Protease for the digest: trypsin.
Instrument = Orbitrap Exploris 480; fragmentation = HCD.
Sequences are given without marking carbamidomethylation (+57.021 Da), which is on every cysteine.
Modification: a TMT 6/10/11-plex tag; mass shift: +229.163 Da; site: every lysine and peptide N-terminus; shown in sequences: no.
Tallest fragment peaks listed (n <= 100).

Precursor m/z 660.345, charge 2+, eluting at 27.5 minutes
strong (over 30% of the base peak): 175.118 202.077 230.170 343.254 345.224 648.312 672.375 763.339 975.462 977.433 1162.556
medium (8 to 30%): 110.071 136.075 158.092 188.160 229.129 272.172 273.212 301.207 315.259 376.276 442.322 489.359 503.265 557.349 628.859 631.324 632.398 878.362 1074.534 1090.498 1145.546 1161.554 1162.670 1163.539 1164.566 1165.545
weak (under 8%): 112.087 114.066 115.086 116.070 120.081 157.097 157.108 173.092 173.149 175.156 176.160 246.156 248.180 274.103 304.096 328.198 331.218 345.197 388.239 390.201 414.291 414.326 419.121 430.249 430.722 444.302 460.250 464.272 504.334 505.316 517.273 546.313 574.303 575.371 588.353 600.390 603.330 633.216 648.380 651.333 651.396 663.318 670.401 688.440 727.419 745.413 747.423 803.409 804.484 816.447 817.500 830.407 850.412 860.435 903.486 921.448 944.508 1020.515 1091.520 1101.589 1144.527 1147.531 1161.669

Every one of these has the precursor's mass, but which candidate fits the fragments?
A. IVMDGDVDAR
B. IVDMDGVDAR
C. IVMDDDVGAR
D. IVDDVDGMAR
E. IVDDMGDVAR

Option: E; peptide: IVDDMGDVAR. Ion matches (b and y): 10 for A, 13 for B, 9 for C, 11 for D and 17 for E.

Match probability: 99%
Peak assignments:
112.087 immonium R-NH3
157.108 y1-H2O
158.092 y1-NH3
175.118 y1
229.129 y2-NH3
230.170 intact tag
246.156 y2
304.096 int DMG
315.259 a1
328.198 y3-NH3
343.254 b1
345.224 y3
414.326 a2
419.121 int DDMG
442.322 b2
460.250 y4
517.273 y5
557.349 b3
648.312 y6
651.333 p-H2O^2
672.375 b4
763.339 y7
803.409 b5
860.435 b6
878.362 y8
975.462 b7
977.433 y9
1074.534 b8